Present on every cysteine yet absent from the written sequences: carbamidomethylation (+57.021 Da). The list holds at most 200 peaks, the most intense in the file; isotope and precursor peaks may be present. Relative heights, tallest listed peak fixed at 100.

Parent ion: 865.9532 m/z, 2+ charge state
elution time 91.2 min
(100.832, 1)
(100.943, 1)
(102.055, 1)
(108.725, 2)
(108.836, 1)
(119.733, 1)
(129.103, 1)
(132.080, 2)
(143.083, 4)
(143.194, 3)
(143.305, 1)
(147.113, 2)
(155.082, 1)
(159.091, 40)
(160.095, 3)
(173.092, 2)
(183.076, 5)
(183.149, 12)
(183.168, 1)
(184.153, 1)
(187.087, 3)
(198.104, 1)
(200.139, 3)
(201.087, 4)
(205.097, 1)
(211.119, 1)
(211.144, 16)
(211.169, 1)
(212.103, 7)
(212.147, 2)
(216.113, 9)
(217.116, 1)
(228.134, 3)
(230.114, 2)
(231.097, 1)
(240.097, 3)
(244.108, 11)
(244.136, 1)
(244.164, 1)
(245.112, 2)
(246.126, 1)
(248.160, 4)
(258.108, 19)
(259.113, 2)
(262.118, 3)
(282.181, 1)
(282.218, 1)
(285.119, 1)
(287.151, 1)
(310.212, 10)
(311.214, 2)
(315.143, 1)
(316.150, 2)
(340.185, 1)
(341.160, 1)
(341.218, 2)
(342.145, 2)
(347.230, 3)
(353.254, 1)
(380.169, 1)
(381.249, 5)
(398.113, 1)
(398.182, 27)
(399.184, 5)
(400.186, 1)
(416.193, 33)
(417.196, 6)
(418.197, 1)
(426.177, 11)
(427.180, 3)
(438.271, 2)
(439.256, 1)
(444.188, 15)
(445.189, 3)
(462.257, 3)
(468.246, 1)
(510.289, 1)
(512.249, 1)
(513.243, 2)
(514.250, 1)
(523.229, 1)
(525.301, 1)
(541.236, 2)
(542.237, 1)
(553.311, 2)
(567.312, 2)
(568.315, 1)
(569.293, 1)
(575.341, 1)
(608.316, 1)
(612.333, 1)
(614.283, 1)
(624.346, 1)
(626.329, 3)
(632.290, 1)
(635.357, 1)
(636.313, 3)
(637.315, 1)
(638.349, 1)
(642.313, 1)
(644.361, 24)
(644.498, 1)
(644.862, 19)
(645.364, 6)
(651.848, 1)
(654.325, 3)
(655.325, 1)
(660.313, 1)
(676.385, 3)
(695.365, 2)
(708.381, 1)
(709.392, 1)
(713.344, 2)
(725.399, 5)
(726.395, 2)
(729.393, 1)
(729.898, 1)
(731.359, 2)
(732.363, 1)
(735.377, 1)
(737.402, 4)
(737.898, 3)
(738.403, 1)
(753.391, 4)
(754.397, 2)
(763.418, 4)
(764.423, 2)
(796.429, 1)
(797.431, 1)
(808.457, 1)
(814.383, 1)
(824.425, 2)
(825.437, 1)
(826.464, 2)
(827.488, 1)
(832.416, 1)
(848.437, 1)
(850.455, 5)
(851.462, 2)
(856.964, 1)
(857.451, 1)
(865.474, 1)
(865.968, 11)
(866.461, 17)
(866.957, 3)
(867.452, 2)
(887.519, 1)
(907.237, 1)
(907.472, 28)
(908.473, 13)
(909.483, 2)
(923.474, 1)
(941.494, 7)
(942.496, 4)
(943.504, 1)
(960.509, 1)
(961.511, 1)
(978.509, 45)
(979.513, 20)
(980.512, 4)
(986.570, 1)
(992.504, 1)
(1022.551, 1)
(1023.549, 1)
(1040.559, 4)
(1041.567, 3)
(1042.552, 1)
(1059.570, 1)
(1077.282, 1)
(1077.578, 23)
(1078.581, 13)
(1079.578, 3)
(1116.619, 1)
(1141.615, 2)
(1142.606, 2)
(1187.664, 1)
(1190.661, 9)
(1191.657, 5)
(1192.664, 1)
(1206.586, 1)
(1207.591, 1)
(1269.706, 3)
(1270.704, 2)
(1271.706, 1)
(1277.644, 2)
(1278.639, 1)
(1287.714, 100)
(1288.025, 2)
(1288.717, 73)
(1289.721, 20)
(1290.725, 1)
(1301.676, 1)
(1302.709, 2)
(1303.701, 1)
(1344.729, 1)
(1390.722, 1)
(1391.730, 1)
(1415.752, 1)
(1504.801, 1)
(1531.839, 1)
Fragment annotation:
147.113 → y1
248.160 → y2
347.230 → y3
462.257 → y4
575.341 → y5
676.385 → y6
763.418 → y7
850.455 → y8
907.472 → y9
978.509 → y10
1077.578 → y11
1190.661 → y12
1287.714 → y13
644.361 → y13++
737.402 → y14++
201.087 → b2
258.108 → b3
444.188 → b4
541.236 → b5
654.325 → b6
753.391 → b7
824.425 → b8
129.103 → y1-H2O
1059.570 → y11-H2O
1269.706 → y13-H2O
635.357 → y13-H2O++
183.076 → b2-H2O
240.097 → b3-H2O
426.177 → b4-H2O
523.229 → b5-H2O
636.313 → b6-H2O
735.377 → b7-H2O
102.055 → a1
173.092 → a2
230.114 → a3
416.193 → a4
513.243 → a5
626.329 → a6
725.399 → a7
796.429 → a8
183.149 → internal-PL-CO
211.144 → internal-PL
216.113 → internal-GW-CO
228.134 → internal-VAG
244.108 → internal-GW
310.212 → internal-PLV
315.143 → internal-AGW
316.150 → internal-DVT
341.160 → internal-GWP
341.218 → internal-LVAG
381.249 → internal-PLVA
417.196 → internal-STLD
438.271 → internal-PLVAG
525.301 → internal-PLVAGS
159.091 → imm(W)
160.095 → imm(W) 13C
184.153 → internal-PL-CO 13C
212.147 → internal-PL 13C
217.116 → internal-GW-CO 13C
245.112 → internal-GW 13C
259.113 → b3 13C
311.214 → internal-PLV 13C
418.197 → internal-STLD 13C
427.180 → b4-H2O 13C
445.189 → b4 13C
514.250 → a5 13C
542.237 → b5 13C
637.315 → b6-H2O 13C
644.862 → y13++ 13C
645.364 → y13++ 13C2
655.325 → b6 13C
737.898 → y14++ 13C
738.403 → y14++ 13C2
754.397 → b7 13C
764.423 → y7 13C
797.431 → a8 13C
851.462 → y8 13C
908.473 → y9 13C
909.483 → y9 13C2
979.513 → y10 13C
980.512 → y10 13C2
1078.581 → y11 13C
1079.578 → y11 13C2
1191.657 → y12 13C
1192.664 → y12 13C2
1270.704 → y13-H2O 13C
1271.706 → y13-H2O 13C2
1288.717 → y13 13C
1289.721 → y13 13C2
1290.725 → y13 13C3
Possible peptides:
* EAGWPLVAGSSTLDVTK (confidence 99%)
Elemental formula: C77H123N19O26
Calculated monoisotopic mass: 1729.8887 Da
Error: +1.8 ppm
Precursor neutral mass: 1729.892 Da
Order not shown by the fragments: E1-A2

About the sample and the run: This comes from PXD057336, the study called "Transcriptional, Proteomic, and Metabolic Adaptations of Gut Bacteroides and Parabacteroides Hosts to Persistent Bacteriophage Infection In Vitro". The digestion used trypsin. Fragment spectra were generated by HCD and measured on Orbitrap Exploris 480.